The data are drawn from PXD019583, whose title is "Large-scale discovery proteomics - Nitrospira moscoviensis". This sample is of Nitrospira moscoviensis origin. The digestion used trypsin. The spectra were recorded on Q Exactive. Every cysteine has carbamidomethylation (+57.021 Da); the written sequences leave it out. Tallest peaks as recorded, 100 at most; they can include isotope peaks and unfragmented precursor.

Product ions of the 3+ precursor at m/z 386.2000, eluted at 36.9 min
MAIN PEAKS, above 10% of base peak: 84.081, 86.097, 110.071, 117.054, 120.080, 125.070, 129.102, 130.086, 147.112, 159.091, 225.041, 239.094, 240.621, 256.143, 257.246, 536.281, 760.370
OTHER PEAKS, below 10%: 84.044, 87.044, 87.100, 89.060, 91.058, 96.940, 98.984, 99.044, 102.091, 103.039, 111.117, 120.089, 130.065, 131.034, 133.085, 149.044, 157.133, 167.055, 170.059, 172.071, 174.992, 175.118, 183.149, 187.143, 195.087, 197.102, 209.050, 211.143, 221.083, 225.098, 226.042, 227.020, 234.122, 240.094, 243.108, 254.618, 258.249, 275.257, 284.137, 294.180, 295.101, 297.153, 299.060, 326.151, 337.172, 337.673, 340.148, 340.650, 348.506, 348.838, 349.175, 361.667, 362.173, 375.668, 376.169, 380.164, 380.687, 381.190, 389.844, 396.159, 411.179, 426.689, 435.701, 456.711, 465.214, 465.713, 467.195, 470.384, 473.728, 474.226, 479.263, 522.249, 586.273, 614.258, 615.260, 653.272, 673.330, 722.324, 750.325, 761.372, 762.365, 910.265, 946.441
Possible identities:
1. LPWSHGNAFK [confident]
Modifications: none
Formula: C55H77N15O13
Error: -3.8 ppm
Matched intensity: 52%
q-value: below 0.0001
Taxon: Nitrospira moscoviensis
Precursor neutral mass: 1155.578 Da
Interpreted peaks: 84.081 [imm. K-NH3] | 86.097 [imm. L/I] | 87.100 [imm. L/I 13C] | 110.071 [imm. H] | 120.080 [imm. F] | 129.102 [y1-H2O] | 130.086 [y1-NH3] | 147.112 [y1] | 159.091 [imm. W] | 183.149 [a2] | 211.143 [b2] | 243.108 [internal-GNA] | 294.180 [y2] | 337.172 [y6(2+)] | 337.673 [y6(2+) 13C] | 348.506 [y9(3+)] | 348.838 [y9(3+) 13C] | 349.175 [y9(3+) 13C2] | 380.164 [internal-HGNA] | 380.687 [y7(2+)] | 381.190 [y7(2+) 13C] | 396.159 [internal-SHGN] | 465.214 [y8-NH3(2+)] | 473.728 [y8(2+)] | 474.226 [y8(2+) 13C] | 479.263 [y4] | 522.249 [y9(2+)] | 536.281 [y5] | 673.330 [y6] | 760.370 [y7] | 761.372 [y7 13C] | 946.441 [y8]